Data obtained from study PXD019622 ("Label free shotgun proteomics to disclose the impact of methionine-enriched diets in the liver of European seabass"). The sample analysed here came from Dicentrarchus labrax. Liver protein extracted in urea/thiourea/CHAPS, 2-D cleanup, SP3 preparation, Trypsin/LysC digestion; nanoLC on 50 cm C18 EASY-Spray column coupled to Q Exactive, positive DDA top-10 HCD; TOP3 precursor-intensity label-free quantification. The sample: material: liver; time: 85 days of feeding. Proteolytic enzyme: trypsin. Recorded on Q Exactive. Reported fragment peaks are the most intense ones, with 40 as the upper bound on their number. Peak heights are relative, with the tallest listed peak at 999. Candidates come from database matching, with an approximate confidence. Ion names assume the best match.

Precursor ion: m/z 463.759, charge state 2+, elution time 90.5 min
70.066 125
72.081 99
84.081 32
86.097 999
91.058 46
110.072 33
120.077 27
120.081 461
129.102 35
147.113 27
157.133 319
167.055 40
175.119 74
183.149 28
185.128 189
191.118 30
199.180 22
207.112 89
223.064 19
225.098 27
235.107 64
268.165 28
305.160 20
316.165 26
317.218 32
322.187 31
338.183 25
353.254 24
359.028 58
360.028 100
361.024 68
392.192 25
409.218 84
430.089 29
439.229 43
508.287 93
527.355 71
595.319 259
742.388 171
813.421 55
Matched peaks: {"immonium V": 72.081, "immonium L/I": 86.097, "immonium F": 120.081, "a2": 157.133, "y1": 175.119, "b2": 185.128, "internal FS-CO": 207.112, "internal FS": 235.107, "y2-NH3": 305.160, "y2": 322.187, "y3-NH3": 392.192, "y3": 409.218, "y4": 508.287, "y5": 595.319, "y6": 742.388, "y7": 813.421}
Candidates, best first:
#1 LAFSVSFR - 99%
PTMs: none
Matched intensity: 75%
Observed mass: 925.503 Da
Order not shown by the fragments: none